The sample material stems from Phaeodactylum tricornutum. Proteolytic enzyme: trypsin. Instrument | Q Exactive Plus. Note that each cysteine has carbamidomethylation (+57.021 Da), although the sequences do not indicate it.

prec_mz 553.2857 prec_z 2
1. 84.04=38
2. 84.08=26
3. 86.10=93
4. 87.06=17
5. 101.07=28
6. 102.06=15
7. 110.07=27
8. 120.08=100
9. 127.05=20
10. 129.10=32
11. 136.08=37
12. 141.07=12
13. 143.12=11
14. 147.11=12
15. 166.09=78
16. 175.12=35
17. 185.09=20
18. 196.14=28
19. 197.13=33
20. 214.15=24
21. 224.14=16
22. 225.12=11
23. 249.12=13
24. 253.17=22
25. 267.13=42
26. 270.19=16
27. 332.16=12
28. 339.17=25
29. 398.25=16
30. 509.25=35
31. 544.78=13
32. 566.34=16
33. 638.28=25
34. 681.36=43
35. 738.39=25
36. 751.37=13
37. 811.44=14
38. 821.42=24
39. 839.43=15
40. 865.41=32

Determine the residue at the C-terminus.
Phenylalanine (F).

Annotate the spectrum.
ion	m/z
immonium F	120.08
immonium L/I	86.10
y1	166.09
b6	681.36
y2	267.13
immonium Q-NH3	84.04
immonium Q	101.07
b7	738.39
b8-H2O	821.42
b2-NH3	253.17
b2	270.19
b5	566.34
b3	398.25
b8	839.43
a8	811.44
y2-H2O	249.12
p-NH3^2	544.78

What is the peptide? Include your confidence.
LRQPADGTTF
Confidence in the match: 99%
Other candidates: none found

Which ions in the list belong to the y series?
y1 and y2.